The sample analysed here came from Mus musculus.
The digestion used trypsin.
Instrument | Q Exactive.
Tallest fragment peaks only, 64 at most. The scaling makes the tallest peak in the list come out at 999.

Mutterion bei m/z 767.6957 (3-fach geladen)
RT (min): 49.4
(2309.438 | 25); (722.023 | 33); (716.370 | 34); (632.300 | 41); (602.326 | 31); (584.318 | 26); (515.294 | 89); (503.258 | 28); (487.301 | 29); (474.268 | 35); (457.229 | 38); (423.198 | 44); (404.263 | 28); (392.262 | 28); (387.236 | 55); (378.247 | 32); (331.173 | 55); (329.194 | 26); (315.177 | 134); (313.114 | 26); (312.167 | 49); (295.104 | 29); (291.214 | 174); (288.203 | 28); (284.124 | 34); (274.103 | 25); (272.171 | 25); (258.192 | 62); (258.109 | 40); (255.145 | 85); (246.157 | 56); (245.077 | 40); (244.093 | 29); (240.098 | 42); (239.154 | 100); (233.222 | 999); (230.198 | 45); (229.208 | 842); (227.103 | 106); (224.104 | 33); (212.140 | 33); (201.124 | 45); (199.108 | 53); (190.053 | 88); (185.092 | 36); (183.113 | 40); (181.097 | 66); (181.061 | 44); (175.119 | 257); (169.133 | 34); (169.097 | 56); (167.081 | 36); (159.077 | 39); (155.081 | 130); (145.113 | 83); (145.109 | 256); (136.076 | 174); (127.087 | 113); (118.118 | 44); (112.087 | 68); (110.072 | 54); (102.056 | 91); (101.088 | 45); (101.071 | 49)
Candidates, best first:
1. [iTRAQ4plex]-LEQSNVPEGPGSGTGDESSGPR, 90%
Modified residues: an iTRAQ 4-plex tag on the N-terminus
Calculated mass: 2300.0638 Da
Precursor error: +0.6 ppm
Explained intensity: 24%
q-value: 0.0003
Organism: Mus musculus
Order taken from the database: V6-D16
Fragment assignments: [(175.119, "y1"), (145.109, "whole tag"), (102.056, "imm E"), (515.294, "b3"), (255.145, "y2-17"), (112.087, "imm R-17"), (258.192, "b1"), (387.236, "b2"), (312.167, "y3-17"), (101.071, "imm Q"), (230.198, "a1"), (632.300, "y6"), (716.370, "b5"), (602.326, "b4"), (487.301, "a3"), (503.258, "y5"), (584.318, "b4-18"), (329.194, "y3"), (272.171, "y2")]